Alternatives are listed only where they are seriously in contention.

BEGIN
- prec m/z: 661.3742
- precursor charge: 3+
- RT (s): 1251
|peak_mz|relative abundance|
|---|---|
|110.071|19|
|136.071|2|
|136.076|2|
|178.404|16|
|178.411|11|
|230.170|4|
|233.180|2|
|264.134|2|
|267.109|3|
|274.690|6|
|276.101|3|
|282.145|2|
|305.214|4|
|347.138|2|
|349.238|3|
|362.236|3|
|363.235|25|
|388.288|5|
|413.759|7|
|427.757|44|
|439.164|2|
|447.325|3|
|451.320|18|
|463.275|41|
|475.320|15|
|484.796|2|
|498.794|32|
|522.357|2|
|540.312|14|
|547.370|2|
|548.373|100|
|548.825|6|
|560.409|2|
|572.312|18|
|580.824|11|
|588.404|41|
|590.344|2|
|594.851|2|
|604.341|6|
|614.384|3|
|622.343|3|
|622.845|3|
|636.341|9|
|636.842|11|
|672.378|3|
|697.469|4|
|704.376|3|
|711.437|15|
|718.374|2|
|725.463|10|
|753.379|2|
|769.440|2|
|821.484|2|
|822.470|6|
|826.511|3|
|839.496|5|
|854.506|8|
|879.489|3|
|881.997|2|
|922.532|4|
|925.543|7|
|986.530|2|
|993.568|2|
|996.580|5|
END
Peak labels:
451.320 y1 +K[TMTpro]
548.373 y2 +P
274.690 y2²⁺
711.437 y3 +Y
839.496 y4 +Q
986.530 y5 +M[Oxidation]
362.236 b1 +[TMTpro]-G
475.320 b2 +I
588.404 b3 +L
725.463 b4 +H
363.235 b4²⁺
854.506 b5 +E
427.757 b5²⁺
925.543 b6 +A
463.275 b6²⁺
996.580 b7 +A
498.794 b7²⁺
572.312 b8²⁺ +M[Oxidation]
636.341 b9²⁺ +Q
821.484 y4-H2O
822.470 y4-NH3
922.532 y5-CH4SO
993.568 y6-CH4SO
447.325 a2
560.409 a3
697.469 a4
826.511 a5
267.109 internal HE
276.101 internal M[Oxidation]Q
347.138 internal AM[Oxidation]Q
439.164 internal M[Oxidation]QY
110.071 H immonium
136.076 Y immonium
305.214 tag ion
636.842 b9²⁺ iso1
Potential peptides:
1. [TMTpro]-GILHEAAM[Oxidation]QYPK[TMTpro] (confidence 99%)
Modified residues: a TMTpro tag on the N-terminus, oxidation on M8 and a TMTpro tag on K12
Theoretical neutral mass: 1981.0952 Da
Mass error: +2.8 ppm
Intensity explained: 79%
Backbone bonds with an ion: 11 of 11
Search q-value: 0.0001
Source protein: Dedicator of cytokinesis protein 9 (DOCK9, Q9BZ29)
Organism: Homo sapiens
Order not fixed by the main ion series: none

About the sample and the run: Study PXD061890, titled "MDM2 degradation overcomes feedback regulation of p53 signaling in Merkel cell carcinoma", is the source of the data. Origin (species): Homo sapiens. Proteins were digested with trypsin. Measured on Orbitrap Fusion Lumos (HCD).